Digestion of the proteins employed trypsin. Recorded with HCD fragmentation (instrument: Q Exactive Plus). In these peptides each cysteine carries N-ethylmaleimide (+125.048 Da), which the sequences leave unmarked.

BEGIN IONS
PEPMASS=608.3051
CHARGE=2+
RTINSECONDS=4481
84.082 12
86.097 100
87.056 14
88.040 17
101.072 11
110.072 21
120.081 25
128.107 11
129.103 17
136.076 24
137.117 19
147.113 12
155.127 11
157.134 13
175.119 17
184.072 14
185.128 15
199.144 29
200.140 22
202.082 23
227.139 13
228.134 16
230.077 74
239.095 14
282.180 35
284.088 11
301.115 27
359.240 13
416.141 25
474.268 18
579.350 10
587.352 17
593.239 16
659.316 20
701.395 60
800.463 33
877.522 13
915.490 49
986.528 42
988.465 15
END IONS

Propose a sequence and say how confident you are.
NDADVNLDALR
Posterior probability: 99%
Alternatives: -

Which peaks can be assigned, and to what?
86.097  Imm-L/I
87.056  a1
88.040  Imm-D
157.134  internal AL-CO
175.119  y1
185.128  internal AL
200.140  internal NL-CO
202.082  a2
228.134  internal NL
230.077  b2
284.088  b3-NH3
301.115  b3
359.240  y3
416.141  b4
474.268  y4
587.352  y5
701.395  y6
800.463  y7
915.490  y8
986.528  y9